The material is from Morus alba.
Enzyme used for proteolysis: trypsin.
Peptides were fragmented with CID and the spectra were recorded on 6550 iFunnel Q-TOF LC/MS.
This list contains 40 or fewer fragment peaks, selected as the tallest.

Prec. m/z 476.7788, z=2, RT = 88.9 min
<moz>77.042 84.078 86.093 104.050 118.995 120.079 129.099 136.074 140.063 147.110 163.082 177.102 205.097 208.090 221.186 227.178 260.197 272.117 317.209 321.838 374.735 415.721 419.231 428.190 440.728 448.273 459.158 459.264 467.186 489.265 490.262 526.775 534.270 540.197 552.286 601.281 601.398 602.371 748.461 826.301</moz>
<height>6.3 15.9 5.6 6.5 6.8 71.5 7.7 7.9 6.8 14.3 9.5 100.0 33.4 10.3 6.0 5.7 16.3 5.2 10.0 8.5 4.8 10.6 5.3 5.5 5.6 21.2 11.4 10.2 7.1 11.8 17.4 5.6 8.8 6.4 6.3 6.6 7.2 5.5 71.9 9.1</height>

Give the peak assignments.
| m/z | ion |
|---|---|
| 260.20 | y2 |
| 601.40 | y5 |
| 748.46 | y6 |
| 374.74 | y6^2+ |
| 448.27 | y7^2+ |
| 205.10 | b2 |
| 467.19 | b4 |
| 177.10 | a2 |
| 227.18 | internal LL |
| 120.08 | Imm-F |

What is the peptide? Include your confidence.
#1 GFFDLLIK (prob. 99%)

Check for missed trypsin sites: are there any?
Missed cleavages: none.

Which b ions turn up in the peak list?
b2 and b4.